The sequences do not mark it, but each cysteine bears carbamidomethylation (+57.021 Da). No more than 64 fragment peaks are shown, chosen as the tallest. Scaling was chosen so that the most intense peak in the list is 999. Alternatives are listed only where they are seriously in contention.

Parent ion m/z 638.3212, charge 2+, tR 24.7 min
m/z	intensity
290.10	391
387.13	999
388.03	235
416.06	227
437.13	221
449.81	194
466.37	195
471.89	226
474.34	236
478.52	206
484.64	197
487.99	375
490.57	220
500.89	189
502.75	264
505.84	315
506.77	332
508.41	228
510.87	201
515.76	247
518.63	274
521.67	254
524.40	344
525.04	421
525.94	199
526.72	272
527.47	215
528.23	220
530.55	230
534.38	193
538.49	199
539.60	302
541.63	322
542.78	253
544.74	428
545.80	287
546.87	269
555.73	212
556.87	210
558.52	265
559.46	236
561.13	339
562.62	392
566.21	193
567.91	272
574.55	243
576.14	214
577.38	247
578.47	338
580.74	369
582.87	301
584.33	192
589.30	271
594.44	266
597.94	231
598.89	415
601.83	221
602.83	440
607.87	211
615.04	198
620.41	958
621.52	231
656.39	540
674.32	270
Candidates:
1. INHHLHHPPSS, probability 95%
Monoisotopic mass: 1274.6269 Da
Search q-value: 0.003
Order not fixed by the main ion series: I1-H6, P9-S11
What each peak is: 290.10 (y3); 387.13 (y4); 524.40 (y5); 388.03 (y4 isotope)

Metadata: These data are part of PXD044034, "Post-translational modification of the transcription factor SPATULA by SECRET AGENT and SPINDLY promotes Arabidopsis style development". Sample: Arabidopsis thaliana. Conditions of this sample: material: inflorescence. Digest: trypsin. Measured on Orbitrap Fusion (HCD). Fragment masses are of low resolution, good to about 0.5 m/z.